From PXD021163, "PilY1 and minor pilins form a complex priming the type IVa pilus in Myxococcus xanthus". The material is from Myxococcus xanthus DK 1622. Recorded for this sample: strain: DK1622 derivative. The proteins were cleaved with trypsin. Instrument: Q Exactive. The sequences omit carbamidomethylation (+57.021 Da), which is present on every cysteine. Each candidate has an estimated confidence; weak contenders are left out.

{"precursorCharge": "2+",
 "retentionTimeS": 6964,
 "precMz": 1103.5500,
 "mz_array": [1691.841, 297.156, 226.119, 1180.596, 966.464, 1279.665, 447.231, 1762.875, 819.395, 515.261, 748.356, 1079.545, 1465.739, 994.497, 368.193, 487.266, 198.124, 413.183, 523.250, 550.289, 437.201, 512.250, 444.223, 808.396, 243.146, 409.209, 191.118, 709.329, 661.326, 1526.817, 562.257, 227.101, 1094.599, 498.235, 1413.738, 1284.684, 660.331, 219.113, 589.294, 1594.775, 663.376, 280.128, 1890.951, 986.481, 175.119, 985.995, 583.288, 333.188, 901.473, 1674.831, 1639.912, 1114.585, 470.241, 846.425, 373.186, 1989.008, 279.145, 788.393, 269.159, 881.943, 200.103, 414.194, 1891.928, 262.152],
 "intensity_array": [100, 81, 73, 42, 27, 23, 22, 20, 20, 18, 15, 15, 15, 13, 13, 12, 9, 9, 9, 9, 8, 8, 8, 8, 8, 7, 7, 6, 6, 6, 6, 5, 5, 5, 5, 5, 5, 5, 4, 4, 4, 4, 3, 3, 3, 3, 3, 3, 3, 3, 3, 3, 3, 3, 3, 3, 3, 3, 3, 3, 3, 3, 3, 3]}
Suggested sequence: AFPQAPEWVTLFASVDNASR (99%)
Monoisotopic mass: 2205.0855 Da | Bonds covered: 17 of 19 | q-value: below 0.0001 | Source protein: Semialdehyde dehydrogenase family protein (MXAN_2560, Q1D994) | Location: 307-326 | Organism: Myxococcus xanthus
Explained peaks: 175.119 y1; 191.118 a2; 200.103 QA internal; 219.113 b2; 227.101 PE internal; 262.152 y2; 297.156 PQA internal; 333.188 y3; 373.186 FPQ internal; 413.183 PEW internal; 444.223 b4; 447.231 y4; 487.266 a5; 498.235 b5-NH3; 512.250 PEWV internal; 515.261 b5; 523.250 PQAPE internal; 562.257 y5; 661.326 y6; 709.329 PQAPEW internal; 748.356 y7; 819.395 y8; 846.425 y15(2+); 881.943 y16(2+); 966.464 y9; 994.497 y18(2+); 1079.545 y10; 1180.596 y11; 1279.665 y12; 1465.739 y13; 1594.775 y14; 1691.841 y15; 1762.875 y16
Likely also present: QPDILILEGLNVLQAGAQEGK (2+, m/z 1103.60): 226.119 b2; 589.294 y6; 660.331 y7; 788.393 y8; 901.473 y9; 1114.585 y11; 1284.684 y13; 1413.738 y14; 1526.817 y15; 1639.912 y16